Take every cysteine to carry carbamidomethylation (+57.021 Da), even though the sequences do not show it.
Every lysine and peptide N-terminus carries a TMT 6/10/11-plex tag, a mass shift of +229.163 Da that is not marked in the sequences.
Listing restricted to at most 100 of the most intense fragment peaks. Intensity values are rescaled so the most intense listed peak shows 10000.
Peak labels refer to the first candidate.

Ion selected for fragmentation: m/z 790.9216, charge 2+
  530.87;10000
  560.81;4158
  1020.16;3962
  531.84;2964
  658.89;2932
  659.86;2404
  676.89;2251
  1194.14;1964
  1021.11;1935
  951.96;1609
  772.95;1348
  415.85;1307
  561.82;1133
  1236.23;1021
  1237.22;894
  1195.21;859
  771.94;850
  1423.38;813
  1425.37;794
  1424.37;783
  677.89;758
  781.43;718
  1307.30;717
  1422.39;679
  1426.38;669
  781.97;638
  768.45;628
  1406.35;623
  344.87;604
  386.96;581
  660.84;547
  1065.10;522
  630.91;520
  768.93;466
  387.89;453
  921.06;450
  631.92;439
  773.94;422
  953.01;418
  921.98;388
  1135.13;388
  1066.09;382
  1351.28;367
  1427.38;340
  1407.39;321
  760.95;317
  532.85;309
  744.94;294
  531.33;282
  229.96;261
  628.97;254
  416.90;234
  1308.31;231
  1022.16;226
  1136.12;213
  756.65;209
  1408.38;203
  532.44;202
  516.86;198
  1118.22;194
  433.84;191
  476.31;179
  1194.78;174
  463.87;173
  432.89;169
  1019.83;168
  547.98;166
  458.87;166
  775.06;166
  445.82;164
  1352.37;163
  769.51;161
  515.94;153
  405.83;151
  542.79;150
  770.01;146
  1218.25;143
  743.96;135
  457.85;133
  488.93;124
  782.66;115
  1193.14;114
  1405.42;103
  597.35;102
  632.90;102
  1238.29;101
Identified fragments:
ion	m/z
y3 +IVR	386.96
y5 +LE	628.97
y7 +EY	921.06
y8 +V	1020.16
y9 +D	1135.13
y10 +T	1236.23
b1 +D	344.87
b3 +TD	560.81
b6 +VEY	951.96
b7 +L	1065.10
b8 +E	1194.14
b9 +I	1307.30
b10 +V	1406.35
a5	760.95
b3 isotope	561.82
b6 isotope	953.01
y8 isotope	1021.11
b7 isotope	1066.09
y9 isotope	1136.12
y10 isotope	1237.22
b9 isotope	1308.31
b10 isotope	1407.39
Shortlist:
1. DTDVEYLEIVR (prob. 0.99)
PTMs: only the fixed ones | Elemental formula: C67[13C]4H114N15[15N]O24 | Calculated mass: 1579.8296 Da | Cleavages seen: 9 of 10 | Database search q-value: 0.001 | Protein match: Leucine-rich glioma-inactivated protein 1 (LGI1, O95970) | Protein's organism: Homo sapiens | Measured neutral mass: 1579.829 Da

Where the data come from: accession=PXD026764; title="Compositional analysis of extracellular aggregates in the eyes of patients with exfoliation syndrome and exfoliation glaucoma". Organism of origin: Homo sapiens. Capsules decellularized, lysed in SDS, S-trap trypsin digestion, TMT 11-plex labeling, pH 9 reversed-phase step elution by ACN percentage, then low-pH C18 nanoLC on Orbitrap Fusion with MS3 reporter detection. Sample details: material: lens capsule; fraction: 17% acetonitrile elution step. Enzyme used for proteolysis: trypsin. MS instrument: Orbitrap Fusion | fragmentation: CID. Expect fragment mass errors of up to 0.5 m/z.